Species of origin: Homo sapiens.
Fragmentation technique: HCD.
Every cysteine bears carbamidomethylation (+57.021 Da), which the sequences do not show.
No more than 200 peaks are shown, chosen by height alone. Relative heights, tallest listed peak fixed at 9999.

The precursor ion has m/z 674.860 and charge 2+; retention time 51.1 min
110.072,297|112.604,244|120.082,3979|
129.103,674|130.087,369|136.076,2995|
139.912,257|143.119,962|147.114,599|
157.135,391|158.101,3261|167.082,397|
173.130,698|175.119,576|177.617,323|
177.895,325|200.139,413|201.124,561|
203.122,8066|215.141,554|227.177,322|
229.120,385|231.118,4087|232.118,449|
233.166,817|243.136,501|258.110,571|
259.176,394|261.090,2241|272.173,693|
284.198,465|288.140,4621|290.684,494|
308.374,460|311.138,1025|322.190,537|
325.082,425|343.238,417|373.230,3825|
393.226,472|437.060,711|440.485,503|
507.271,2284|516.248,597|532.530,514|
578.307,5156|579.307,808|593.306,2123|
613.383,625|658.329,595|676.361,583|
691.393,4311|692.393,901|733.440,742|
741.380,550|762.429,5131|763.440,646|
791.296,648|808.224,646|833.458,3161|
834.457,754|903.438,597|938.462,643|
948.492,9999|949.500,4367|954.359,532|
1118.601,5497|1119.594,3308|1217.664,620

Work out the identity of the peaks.
175.119 y1 +R; 322.190 y2 +F; 393.226 y3 +A; 507.271 y4 +N; 578.307 y5 +A; 691.393 y6 +I; 762.429 y7 +A; 833.458 y8 +A; 948.492 y9 +D; 1118.601 y11 +GI; 1217.664 y12 +V; 231.118 b2 +MV; 288.140 b3 +G; 516.248 b5 +ID; 658.329 b7 +AA; 203.122 a2; 201.124 ID-CO internal; 229.120 ID internal; 258.110 DAA internal; 120.082 Imm-F; 232.118 b2 M+1; 579.307 y5 M+1; 692.393 y6 M+1; 834.457 y8 M+1; 949.500 y9 M+1; 1119.594 y11 M+1

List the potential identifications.
1. MVGIDAAIANAFR (0.99)

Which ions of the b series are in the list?
b2, b3, b5 and b7.